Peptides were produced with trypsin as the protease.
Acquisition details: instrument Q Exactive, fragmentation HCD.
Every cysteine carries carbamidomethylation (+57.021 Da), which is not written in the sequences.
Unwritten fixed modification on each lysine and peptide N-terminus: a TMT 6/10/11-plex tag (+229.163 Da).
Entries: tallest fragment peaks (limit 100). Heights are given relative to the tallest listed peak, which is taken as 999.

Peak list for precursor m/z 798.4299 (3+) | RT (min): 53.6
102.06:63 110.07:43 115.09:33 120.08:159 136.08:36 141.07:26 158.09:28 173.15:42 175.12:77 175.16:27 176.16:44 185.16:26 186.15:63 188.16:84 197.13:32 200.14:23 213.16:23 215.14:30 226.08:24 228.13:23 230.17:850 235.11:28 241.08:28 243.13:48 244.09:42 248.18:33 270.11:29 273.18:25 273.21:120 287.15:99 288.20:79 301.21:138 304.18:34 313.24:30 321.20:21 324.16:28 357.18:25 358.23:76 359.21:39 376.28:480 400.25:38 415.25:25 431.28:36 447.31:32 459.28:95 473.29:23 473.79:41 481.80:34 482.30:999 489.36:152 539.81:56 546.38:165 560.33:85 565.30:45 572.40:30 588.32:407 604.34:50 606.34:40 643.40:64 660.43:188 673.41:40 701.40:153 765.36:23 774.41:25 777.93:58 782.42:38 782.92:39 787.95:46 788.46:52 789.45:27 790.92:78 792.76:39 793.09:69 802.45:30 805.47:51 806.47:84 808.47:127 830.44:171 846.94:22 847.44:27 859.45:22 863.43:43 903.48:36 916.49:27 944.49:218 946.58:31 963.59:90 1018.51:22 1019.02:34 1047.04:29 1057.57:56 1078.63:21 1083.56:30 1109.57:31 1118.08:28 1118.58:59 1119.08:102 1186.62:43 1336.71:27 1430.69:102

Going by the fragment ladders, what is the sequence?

Precursor (3+) at m/z 798.4299: neutral mass 2392.268 Da.

In the y series, reading runs from the C-terminus and begins at water plus a proton (19.018):
y1 376.28: +357.26 = K(+229.16)
y2 489.36: +113.08 = L/I
y3 546.38: +57.02 = G
y4 660.43: +114.05 = N
y6 963.59: +303.16 = tentatively F + R, order unknown
y7 1078.63: +115.04 = D
y9 1336.71: +258.08 = perhaps E + E
How far from the last y ion to MH+? 1056.57 = a gap, not read here

b series, read from the N-terminus, starting from a proton (1.007):
b1 301.21: +300.20 = A with the terminal +229.16
b2 358.23: +57.02 = G
b3 459.28: +101.05 = T
b4 588.32: +129.04 = perhaps E
b5 701.40: +113.08 = L/I
b6 830.44: +129.04 = E
b7 944.49: +114.05 = N
b8 1057.57: +113.08 = L/I
b9 1186.62: +129.05 = E
b11 1430.69: +244.07 = tentatively D + E, or M(+15.99) + P, order unknown

From b 1186.62, y 1078.63 and the neutral mass: 129.03 = E

Result: AGT<129.04>LENLEED<303.16>NGLK, incomplete where a mass is shown. Each L may be isoleucine.

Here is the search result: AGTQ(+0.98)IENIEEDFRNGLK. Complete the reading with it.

Q(+0.98) accounts for the 129.04 gap (calc. 129.043).
FR accounts for the 303.16 gap (calc. 303.170).
Calculated mass 2392.264 Da; observed 2392.268 Da.

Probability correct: 99%
Explained peaks: 102.06 -> immonium E, 120.08 -> immonium F, 200.14 -> internal NI-CO, 215.14 -> internal Q(+0.98)I-CO, 226.08 -> internal EN-H2O, 228.13 -> internal NI, 230.17 -> intact tag, 243.13 -> internal Q(+0.98)I, 244.09 -> internal EN, 273.21 -> a(1), 301.21 -> b(1), 304.18 -> internal FR, 357.18 -> internal IEN, 358.23 -> b(2), 376.28 -> y(1), 400.25 -> y(5)-NH3^2, 431.28 -> a(3), 459.28 -> b(3), 473.79 -> y(6)-NH3^2, 482.30 -> y(6)^2, 489.36 -> y(2), 539.81 -> y(7)^2, 546.38 -> y(3), 560.33 -> a(4), 588.32 -> b(4), 604.34 -> y(8)^2, 643.40 -> y(4)-NH3, 660.43 -> y(4), 673.41 -> a(5), 701.40 -> b(5), 782.42 -> y(11)^2, 782.92 -> y(11)^2 iso1, 792.76 -> prec-NH3^3, 793.09 -> prec-NH3^3 iso1, 802.45 -> a(6), 830.44 -> b(6), 846.94 -> y(12)^2, 847.44 -> y(12)^2 iso1, 903.48 -> y(13)^2, 916.49 -> a(7), 944.49 -> b(7), 963.59 -> y(6), 1047.04 -> y(16)^2, 1057.57 -> b(8), 1078.63 -> y(7), 1186.62 -> b(9), 1336.71 -> y(9), 1430.69 -> b(11)